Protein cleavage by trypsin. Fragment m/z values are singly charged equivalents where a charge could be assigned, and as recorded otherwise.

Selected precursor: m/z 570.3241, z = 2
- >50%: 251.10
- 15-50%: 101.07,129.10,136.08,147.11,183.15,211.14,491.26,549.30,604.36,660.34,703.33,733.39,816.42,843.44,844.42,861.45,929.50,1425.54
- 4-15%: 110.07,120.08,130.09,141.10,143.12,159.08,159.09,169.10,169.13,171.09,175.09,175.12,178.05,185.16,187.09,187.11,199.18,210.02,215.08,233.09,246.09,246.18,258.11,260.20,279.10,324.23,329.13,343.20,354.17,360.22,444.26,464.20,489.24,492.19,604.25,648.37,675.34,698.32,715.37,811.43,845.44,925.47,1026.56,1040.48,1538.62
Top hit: LPILVDQGER
Confidence: almost certain, 99%
Error: -0.9 ppm; Bonds covered: 6 of 9; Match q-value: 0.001; Observed mass: 1138.634 Da; Order not shown by the fragments: V5-D6, Q7-E9
Fragment ions:
mz,ion
816.42,y7
183.15,a2
211.14,b2
101.07,immonium Q
929.50,y8
703.33,y6
175.12,y1
1026.56,y9
324.23,b3
489.24,y4